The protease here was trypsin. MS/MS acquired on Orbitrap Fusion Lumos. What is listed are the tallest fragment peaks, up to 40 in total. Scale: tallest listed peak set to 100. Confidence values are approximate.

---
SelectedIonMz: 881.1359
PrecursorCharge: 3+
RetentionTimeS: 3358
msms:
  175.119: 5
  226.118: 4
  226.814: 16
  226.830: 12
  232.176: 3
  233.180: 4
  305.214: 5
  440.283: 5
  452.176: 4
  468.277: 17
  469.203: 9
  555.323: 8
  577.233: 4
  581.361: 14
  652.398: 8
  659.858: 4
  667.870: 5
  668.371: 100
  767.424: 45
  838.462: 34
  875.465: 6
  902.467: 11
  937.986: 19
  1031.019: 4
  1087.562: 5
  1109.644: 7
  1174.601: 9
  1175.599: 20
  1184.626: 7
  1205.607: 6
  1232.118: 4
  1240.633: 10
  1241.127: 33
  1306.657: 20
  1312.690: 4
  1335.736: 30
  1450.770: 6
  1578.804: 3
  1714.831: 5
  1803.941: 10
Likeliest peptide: [+304.2071]-YLADAPQQDPEGNK[+304.2071]TMVR
Confidence: 0.99
Not ruled out: nothing close
PTMs: a TMTpro tag on the N-terminus and a TMTpro tag on K14
Molecular formula: C102[13C]14H187N27[15N]4O36S
Theoretical neutral mass: 2640.3827 Da
Error: +1.2 ppm
Fragment assignments: 175.12: y1, 1109.64: y7, 555.32: y7²⁺, 1335.74: y9, 668.37: y9²⁺, 1450.77: y10, 1803.94: y13, 902.47: y13²⁺, 937.99: y14²⁺, 1031.02: y16²⁺, 1087.56: y17²⁺, 468.28: b1, 581.36: b2, 652.40: b3, 767.42: b4, 838.46: b5, 1306.66: b9, 659.86: y9-NH3²⁺, 1174.60: b8-NH3, 1175.60: b16-H2O²⁺, 440.28: a1, 875.47: precursor-NH3³⁺, 226.12: int. PQ, 469.20: int. PQQD, 305.21: tag ion